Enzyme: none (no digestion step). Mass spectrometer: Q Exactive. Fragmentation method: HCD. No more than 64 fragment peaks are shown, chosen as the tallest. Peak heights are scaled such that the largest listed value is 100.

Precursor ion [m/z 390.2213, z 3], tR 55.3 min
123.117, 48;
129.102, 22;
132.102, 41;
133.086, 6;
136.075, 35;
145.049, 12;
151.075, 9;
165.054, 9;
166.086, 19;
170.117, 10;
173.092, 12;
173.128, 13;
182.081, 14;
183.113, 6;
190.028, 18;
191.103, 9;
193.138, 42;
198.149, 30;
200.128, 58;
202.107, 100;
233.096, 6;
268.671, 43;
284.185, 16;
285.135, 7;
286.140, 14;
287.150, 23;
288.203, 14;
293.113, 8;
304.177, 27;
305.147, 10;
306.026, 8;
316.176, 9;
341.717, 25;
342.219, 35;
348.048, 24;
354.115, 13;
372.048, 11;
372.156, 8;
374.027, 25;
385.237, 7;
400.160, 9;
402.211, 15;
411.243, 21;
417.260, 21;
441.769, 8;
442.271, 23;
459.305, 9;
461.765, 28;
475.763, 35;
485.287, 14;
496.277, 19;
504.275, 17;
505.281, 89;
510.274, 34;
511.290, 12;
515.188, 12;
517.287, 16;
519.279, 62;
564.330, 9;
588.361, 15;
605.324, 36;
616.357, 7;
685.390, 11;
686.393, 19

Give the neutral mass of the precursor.
(m/z − 1.00728) × 3 = 1167.642 Da.

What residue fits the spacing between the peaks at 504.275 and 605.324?
The separation is 101.049, consistent with threonine (T) at residue mass 101.048.

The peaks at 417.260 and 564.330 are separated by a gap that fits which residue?
Measured gap 147.070 versus residue mass 147.068: a match to phenylalanine (F).

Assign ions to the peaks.
ion	m/z
y1	132.102
y4	504.275
y5	605.324
y8^2	511.290
b2	304.177
b3	417.260
b4	564.330
b6^2	411.243
b7^2	475.763
b8^2	519.279
b2-NH3	287.150
b3-H2O^2	200.128
b8-H2O^2	510.274

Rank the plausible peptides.
FRLFTRESL (99%)

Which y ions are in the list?
y1, y4, y5 and y8.

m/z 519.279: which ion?
You are looking at b8^2 at m/z 519.279, which corresponds to the first 8 residues (FRLFTRES), charge 2+.

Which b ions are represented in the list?
b2, b3, b4, b6, b7 and b8.

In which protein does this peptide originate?
Sodium channel protein type 3 subunit alpha (SCN3A, Q9NY46), residues 14 to 22.